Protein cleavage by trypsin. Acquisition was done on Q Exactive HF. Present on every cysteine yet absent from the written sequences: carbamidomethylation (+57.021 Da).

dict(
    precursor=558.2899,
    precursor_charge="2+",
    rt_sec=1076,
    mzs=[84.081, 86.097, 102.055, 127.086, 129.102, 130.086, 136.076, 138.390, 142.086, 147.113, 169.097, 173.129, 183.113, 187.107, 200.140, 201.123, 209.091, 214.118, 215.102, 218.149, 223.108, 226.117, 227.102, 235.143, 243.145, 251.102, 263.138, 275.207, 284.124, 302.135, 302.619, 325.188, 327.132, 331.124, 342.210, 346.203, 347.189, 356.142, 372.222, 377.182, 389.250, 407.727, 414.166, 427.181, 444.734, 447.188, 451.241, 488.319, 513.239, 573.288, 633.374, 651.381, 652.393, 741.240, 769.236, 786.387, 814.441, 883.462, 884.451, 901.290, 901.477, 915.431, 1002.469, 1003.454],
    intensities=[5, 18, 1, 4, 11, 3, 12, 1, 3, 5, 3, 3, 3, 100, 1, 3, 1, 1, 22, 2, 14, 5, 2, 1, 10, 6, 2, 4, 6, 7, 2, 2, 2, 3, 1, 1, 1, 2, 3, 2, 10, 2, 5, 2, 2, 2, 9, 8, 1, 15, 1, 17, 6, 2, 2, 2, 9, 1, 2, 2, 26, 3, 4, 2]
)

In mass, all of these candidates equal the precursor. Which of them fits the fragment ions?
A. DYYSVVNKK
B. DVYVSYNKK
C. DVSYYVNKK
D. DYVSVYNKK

C, DVSYYVNKK. Matching the b and y ions to the spectrum gives 4 for A, 6 for B, 11 for C and 4 for D.

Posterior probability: 0.99
Fragment annotation: 84.081 immonium K-NH3, 129.102 y1-H2O, 130.086 y1-NH3, 136.076 immonium Y, 147.113 y1, 187.107 a2, 214.118 int(VN), 215.102 b2, 223.108 int(SY-CO), 235.143 int(YV-CO), 243.145 int(NK), 251.102 int(SY), 263.138 int(YV), 275.207 y2, 284.124 b3-H2O, 302.135 b3, 327.132 int(YY), 372.222 y3-NH3, 377.182 int(YVN), 389.250 y3, 407.727 y6(2+), 414.166 int(SYY), 447.188 b4-H2O, 451.241 y7(2+), 488.319 y4, 651.381 y5, 814.441 y6, 883.462 y7-H2O, 884.451 y7-NH3, 901.477 y7